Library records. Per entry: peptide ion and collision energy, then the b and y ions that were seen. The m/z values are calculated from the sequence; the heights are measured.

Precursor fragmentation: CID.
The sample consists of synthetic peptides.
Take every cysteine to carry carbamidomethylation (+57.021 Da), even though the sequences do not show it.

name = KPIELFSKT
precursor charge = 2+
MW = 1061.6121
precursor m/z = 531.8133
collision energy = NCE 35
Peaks
226.155 = 9 b2 | 241.634 = 1 y4²⁺ | 248.160 = 7 y2 | 298.176 = 1 y5²⁺ | 335.193 = 6 y3
339.239 = 8 b3 | 364.721 = 1 b6²⁺ | 408.237 = 8 b7²⁺ | 419.239 = 1 y7²⁺ | 467.766 = 40 y8²⁺
468.282 = 40 b4 | 472.284 = 68 b8²⁺ | 482.261 = 9 y4 | 581.366 = 18 b5 | 595.345 = 11 y5
724.388 = 15 y6 | 728.434 = 58 b6 | 815.466 = 100 b7 | 837.472 = 15 y7 | 934.524 = 53 y8
943.561 = 24 b8

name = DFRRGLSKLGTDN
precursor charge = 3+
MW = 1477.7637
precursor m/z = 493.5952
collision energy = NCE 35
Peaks
210.106 = 1 b3²⁺ | 248.088 = 10 y2 | 263.103 = 1 b2 | 288.156 = 11 b4²⁺ | 316.667 = 4 b5²⁺
324.172 = 1 y6²⁺ | 349.135 = 4 y3 | 373.209 = 10 b6²⁺ | 419.204 = 6 b3 | 424.230 = 5 y8²⁺
480.772 = 17 b8²⁺ | 519.241 = 6 y5 | 530.791 = 7 y10²⁺ | 537.314 = 39 b9²⁺ | 565.825 = 30 b10²⁺
616.349 = 77 b11²⁺ | 632.326 = 2 b5 | 647.336 = 7 y6 | 673.862 = 100 b12²⁺ | 734.368 = 9 y7
745.410 = 1 b6 | 832.442 = 1 b7 | 847.452 = 2 y8 | 904.473 = 4 y9 | 960.537 = 1 b8

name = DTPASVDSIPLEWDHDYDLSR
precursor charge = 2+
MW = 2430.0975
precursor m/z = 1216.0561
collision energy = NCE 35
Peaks
375.235 = 5 y3 | 385.172 = 1 b4 | 472.204 = 1 b5 | 490.262 = 2 y4 | 571.272 = 2 b6
653.325 = 11 y5 | 668.284 = 3 y10²⁺ | 686.299 = 1 b7 | 724.826 = 1 y11²⁺ | 768.352 = 5 y6
773.331 = 9 b8 | 773.352 = 9 y12²⁺ | 829.894 = 1 y13²⁺ | 832.384 = 2 b15²⁺ | 873.410 = 9 y14²⁺
886.415 = 6 b9 | 905.411 = 18 y7 | 930.924 = 4 y15²⁺ | 971.429 = 1 b17²⁺ | 980.458 = 3 y16²⁺
983.468 = 1 b10 | 1020.438 = 10 y8 | 1023.974 = 2 y17²⁺ | 1085.484 = 1 b19²⁺ | 1096.552 = 1 b11
1158.543 = 42 y20²⁺ | 1206.517 = 9 y9 | 1225.595 = 1 b12 | 1335.560 = 6 y10 | 1411.674 = 1 b13
1448.644 = 3 y11 | 1526.701 = 1 b14 | 1545.697 = 100 y12 | 1658.781 = 4 y13 | 1663.760 = 1 b15
1745.813 = 8 y14 | 1778.787 = 3 b16 | 1860.840 = 5 y15 | 1941.850 = 1 b17 | 1959.908 = 1 y16

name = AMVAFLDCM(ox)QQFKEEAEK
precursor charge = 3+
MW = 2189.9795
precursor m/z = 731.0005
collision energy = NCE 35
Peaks
276.155 = 1 y2 | 302.153 = 15 b3 | 303.142 = 3 y5²⁺ | 347.193 = 1 y3 | 367.190 = 2 y6²⁺
373.190 = 16 b4 | 476.235 = 3 y4 | 504.753 = 2 y8²⁺ | 520.259 = 10 b5 | 568.783 = 1 y9²⁺
605.278 = 6 y5 | 633.343 = 21 b6 | 642.300 = 6 y10²⁺ | 722.316 = 93 y11²⁺ | 748.370 = 7 b7
779.829 = 89 y12²⁺ | 793.862 = 3 b13²⁺ | 836.371 = 72 y13²⁺ | 858.383 = 3 b14²⁺ | 880.441 = 1 y7
908.400 = 2 b8 | 922.904 = 1 b15²⁺ | 958.423 = 1 b16²⁺ | 994.958 = 100 y16²⁺ | 1008.500 = 1 y8
1022.944 = 5 b17²⁺ | 1055.436 = 2 b9 | 1060.479 = 1 y17²⁺ | 1136.558 = 1 y9 | 1183.495 = 2 b10
1311.553 = 1 b11

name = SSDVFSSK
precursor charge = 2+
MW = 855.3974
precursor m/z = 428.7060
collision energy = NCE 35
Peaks
147.113 = 12 y1 | 175.071 = 27 b2 | 234.145 = 3 y2 | 284.160 = 1 y5²⁺ | 290.098 = 15 b3
321.177 = 15 y3 | 341.674 = 2 y6²⁺ | 385.190 = 3 y7²⁺ | 389.167 = 21 b4 | 468.245 = 51 y4
536.235 = 7 b5 | 567.314 = 24 y5 | 623.267 = 2 b6 | 682.341 = 100 y6 | 710.299 = 1 b7
769.373 = 6 y7

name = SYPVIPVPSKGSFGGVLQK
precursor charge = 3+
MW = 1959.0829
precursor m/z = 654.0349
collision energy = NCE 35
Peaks
244.166 = 1 y4²⁺ | 251.103 = 5 b2 | 275.171 = 1 y2 | 301.187 = 1 y6²⁺ | 348.155 = 1 b3
374.721 = 1 y7²⁺ | 388.255 = 1 y3 | 418.237 = 1 y8²⁺ | 447.224 = 3 b4 | 487.324 = 1 y4
544.345 = 1 y5 | 554.311 = 1 y11²⁺ | 560.308 = 14 b5 | 563.319 = 2 b11²⁺ | 601.367 = 3 y6
602.838 = 5 y12²⁺ | 606.835 = 2 b12²⁺ | 652.372 = 1 y13²⁺ | 680.369 = 1 b13²⁺ | 700.898 = 77 y14²⁺
708.880 = 2 b14²⁺ | 737.390 = 1 b15²⁺ | 748.435 = 2 y7 | 756.429 = 3 b7 | 757.440 = 16 y15²⁺
806.975 = 5 y16²⁺ | 835.467 = 1 y8 | 843.467 = 1 b17²⁺ | 853.482 = 1 b8 | 855.501 = 100 y17²⁺
892.489 = 1 y9 | 907.496 = 5 b18²⁺ | 937.033 = 1 y18²⁺ | 940.514 = 1 b9 | 1020.584 = 3 y10
1068.609 = 1 b10 | 1107.616 = 1 y11 | 1125.630 = 1 b11 | 1204.668 = 1 y12

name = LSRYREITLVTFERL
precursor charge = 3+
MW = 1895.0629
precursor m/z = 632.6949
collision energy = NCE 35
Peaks
201.123 = 4 b2 | 209.126 = 1 y3²⁺ | 288.203 = 25 y2 | 333.184 = 4 y5²⁺ | 338.698 = 14 b5²⁺
357.224 = 10 b3 | 382.719 = 2 y6²⁺ | 403.219 = 28 b6²⁺ | 417.246 = 12 y3 | 439.261 = 9 y7²⁺
510.285 = 23 b8²⁺ | 520.288 = 10 b4 | 546.327 = 8 y9²⁺ | 564.314 = 31 y4 | 566.827 = 66 b9²⁺
610.848 = 56 y10²⁺ | 616.362 = 44 b10²⁺ | 665.362 = 68 y5 | 666.885 = 41 b11²⁺ | 676.389 = 5 b5
688.898 = 6 y11²⁺ | 740.420 = 17 b12²⁺ | 764.430 = 48 y6 | 770.430 = 38 y12²⁺ | 804.941 = 65 b13²⁺
805.432 = 100 b6 | 848.481 = 5 y13²⁺ | 877.514 = 16 y7 | 882.991 = 19 b14²⁺ | 918.516 = 2 b7
978.562 = 15 y8 | 1019.563 = 9 b8 | 1091.646 = 10 y9 | 1132.647 = 4 b9 | 1220.688 = 4 y10